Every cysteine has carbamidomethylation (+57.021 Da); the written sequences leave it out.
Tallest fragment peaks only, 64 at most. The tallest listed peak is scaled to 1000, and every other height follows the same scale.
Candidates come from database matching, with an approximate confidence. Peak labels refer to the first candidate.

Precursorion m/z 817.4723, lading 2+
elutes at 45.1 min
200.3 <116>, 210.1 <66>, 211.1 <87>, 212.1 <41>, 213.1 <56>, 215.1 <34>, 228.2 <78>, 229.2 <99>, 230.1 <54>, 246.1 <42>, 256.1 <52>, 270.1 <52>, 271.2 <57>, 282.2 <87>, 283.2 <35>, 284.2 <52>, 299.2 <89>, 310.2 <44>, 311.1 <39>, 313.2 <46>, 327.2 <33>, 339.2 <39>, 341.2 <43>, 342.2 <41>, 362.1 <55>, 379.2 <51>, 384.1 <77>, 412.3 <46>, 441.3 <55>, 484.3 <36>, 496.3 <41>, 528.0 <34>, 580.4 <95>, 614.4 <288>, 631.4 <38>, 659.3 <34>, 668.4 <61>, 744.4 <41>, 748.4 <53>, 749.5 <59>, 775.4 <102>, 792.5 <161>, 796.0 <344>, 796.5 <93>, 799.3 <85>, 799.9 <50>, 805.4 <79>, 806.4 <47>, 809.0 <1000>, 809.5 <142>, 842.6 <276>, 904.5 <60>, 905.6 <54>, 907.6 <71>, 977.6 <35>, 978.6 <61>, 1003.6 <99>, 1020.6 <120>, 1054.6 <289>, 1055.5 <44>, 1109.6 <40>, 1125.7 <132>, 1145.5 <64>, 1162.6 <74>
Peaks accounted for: y(2)+ +AR = 246.1, y(6)+ = 614.4, y(8)+ +ID = 842.6, y(10)+ +PD = 1054.6, y(11)+ +A = 1125.7, y(13)++ +PL = 668.4, b(1)+ +[Carbamyl]-R = 200.3, b(2)+ +V = 299.2, b(5)+ +PLA = 580.4, b(7)+ +PD = 792.5, b(8)+ +I = 905.6, b(9)+ +D = 1020.6, b(11)+ +AA = 1162.6, y(2)-H2O+ = 228.2, y(2)-NH3+ = 229.2, b(2)-NH3+ = 282.2, b(3)-NH3+ = 379.2, b(7)-NH3+ = 775.4, b(9)-NH3+ = 1003.6, a(2)+ = 271.2, parent-H2O++ = 809.0, y(10)+ 13C = 1055.5
Proposed sequence: [Carbamyl]-RVPLAPDIDAAIIAR - 85%
Formula: C72H124N22O21
Mass error: -0.7 ppm
Share of listed intensity explained: 57%
Backbone bonds with an ion: 9 of 14
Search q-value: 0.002

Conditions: The peptides come from proteins digested with trypsin. Note that fragmentation was by HCD. Fragment masses are of low resolution, good to about 0.5 m/z.